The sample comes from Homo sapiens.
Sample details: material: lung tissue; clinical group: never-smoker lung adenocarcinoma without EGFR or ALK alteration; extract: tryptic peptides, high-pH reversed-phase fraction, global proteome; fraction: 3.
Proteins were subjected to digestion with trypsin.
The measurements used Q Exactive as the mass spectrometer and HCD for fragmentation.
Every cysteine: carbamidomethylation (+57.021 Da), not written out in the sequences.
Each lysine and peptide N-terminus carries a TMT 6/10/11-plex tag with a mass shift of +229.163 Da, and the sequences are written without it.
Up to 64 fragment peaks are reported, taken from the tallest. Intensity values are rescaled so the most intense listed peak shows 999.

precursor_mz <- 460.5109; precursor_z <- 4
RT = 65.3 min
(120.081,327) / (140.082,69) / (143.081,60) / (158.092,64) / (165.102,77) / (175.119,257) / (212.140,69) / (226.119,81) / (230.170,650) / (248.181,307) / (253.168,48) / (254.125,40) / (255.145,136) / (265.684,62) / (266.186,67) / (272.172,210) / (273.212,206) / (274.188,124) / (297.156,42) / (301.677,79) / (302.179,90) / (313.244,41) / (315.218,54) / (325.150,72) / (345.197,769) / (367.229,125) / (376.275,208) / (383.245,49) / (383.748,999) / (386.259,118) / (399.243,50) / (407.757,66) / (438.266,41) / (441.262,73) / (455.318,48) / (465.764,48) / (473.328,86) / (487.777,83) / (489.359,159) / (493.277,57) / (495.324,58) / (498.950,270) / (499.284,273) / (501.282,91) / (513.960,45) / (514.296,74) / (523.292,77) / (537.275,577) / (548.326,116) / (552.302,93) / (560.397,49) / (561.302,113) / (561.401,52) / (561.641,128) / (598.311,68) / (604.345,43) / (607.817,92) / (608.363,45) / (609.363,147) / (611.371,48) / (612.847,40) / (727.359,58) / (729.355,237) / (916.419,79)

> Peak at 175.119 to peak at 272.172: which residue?
It works out to 97.053, which fits proline (P) (residue mass 97.053).

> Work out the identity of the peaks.
175.119 y(1) | 272.172 y(2) | 315.218 y(3)++ | 383.748 y(4)++ | 441.262 y(5)++ | 548.326 y(7)++ | 612.847 y(8)++ | 498.950 y(10)+++ | 345.197 b(1) | 537.275 b(7)++ | 523.292 b(9)+++ | 158.092 y(1)-NH3 | 255.145 y(2)-NH3 | 598.311 b(3)-NH3 | 727.359 b(4)-NH3 | 455.318 KP internal | 495.324 HK internal | 230.170 tag ion | 499.284 y(10)+++ isotope

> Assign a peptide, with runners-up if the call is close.
DNRETLDHKPR
Assignment confidence: very high, 99%

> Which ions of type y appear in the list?
y1, y2, y3, y4, y5, y7, y8 and y10.

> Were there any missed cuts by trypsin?
The count is 1, after R3.